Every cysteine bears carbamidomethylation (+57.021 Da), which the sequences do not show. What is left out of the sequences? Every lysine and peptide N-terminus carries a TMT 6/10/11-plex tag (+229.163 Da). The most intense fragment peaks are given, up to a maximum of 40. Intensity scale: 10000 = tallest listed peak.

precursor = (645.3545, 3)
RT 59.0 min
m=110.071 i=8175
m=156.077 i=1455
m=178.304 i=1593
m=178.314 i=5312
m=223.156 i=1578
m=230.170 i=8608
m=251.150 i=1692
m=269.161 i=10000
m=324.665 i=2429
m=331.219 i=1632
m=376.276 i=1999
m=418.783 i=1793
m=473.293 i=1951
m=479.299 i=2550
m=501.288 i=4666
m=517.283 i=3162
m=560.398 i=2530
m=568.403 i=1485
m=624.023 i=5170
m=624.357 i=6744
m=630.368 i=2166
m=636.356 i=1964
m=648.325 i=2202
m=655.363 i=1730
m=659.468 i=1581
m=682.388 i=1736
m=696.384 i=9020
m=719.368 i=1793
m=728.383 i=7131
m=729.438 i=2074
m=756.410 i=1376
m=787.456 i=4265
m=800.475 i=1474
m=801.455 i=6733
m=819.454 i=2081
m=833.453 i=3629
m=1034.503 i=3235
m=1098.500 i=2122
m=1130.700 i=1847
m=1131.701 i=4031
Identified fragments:
y2	269.161
y4	479.299
y5 2+	418.783
b3	501.288
b4	648.325
b5	719.368
b8	1098.500
b9 2+	728.383
b11 2+	833.453
y2-H2O	251.150
b5-CH4SO	655.363
b6-CH4SO	756.410
b8-CH4SO	1034.503
a1	331.219
a3	473.293
p-CH4SO 3+	624.023
internal-KPI	568.403
internal-YDK	636.356
immonium H	110.071
intact tag	230.170
p-CH4SO 3+ iso1	624.357
Proposed peptides:
1. EAAM[+15.9949]ATYDKPIHI (99%)
Elemental formula: C81[13C]8H142N18[15N]2O25S
Error: +1.6 ppm
Explained intensity: 58%
Bond coverage: 6 of 12
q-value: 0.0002
Observed mass: 1933.042 Da
Probably co-isolated: TGEIVALK/2 at m/z 644.92, with y1 376.276, b3 517.283, y3 560.398, b4 630.368, y4 659.468, b5 729.438, b6 800.475

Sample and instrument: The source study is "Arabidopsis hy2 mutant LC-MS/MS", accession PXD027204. This sample is of Arabidopsis thaliana origin. Sample details: strain: Col-4; material: seedlings; genotype: wild type; medium: half-strength Murashige and Skoog, 1% sucrose, agar; fraction: 5. Cleaved with trypsin. Which instrument and fragmentation? Orbitrap Fusion Lumos and HCD.